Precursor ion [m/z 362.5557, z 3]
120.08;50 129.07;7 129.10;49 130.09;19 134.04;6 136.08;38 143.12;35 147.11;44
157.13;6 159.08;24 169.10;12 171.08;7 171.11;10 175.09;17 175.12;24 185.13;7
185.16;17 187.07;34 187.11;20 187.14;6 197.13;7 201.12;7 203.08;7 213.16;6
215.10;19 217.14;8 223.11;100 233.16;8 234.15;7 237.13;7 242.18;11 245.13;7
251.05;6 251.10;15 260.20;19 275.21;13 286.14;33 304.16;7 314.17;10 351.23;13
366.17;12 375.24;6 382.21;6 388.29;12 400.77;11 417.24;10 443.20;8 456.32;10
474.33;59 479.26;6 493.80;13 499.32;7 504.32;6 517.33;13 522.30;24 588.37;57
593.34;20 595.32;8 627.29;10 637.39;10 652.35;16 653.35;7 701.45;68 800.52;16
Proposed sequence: VGDIIQIISK
Probability correct: 85%
Close rivals: NGVVKAEKIK (5%)
Different peptides fit this precursor.
Error: -3.6 ppm; Matched intensity: 26%; Cleavages seen: 5 of 9; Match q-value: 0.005; Order not fixed by the main ion series: G2-I4, Q6-I8
Ions assigned for the leading candidate: 129.10 [a2] | 130.09 [y1-NH3] | 147.11 [y1] | 234.15 [y2] | 286.14 [internal GDI] | 351.23 [y6++] | 493.80 [y9++] | 588.37 [y5] | 701.45 [y6]

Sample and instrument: Sample origin: Cricetulus griseus. Experimental condition: strain: CHO-K1 (monoclonal antibody producing); material: cells; medium: SFM-II; treatment: temperature shift to 31 °C. Digest: trypsin. The instrument in this experiment was Orbitrap Eclipse; ions were fragmented by HCD.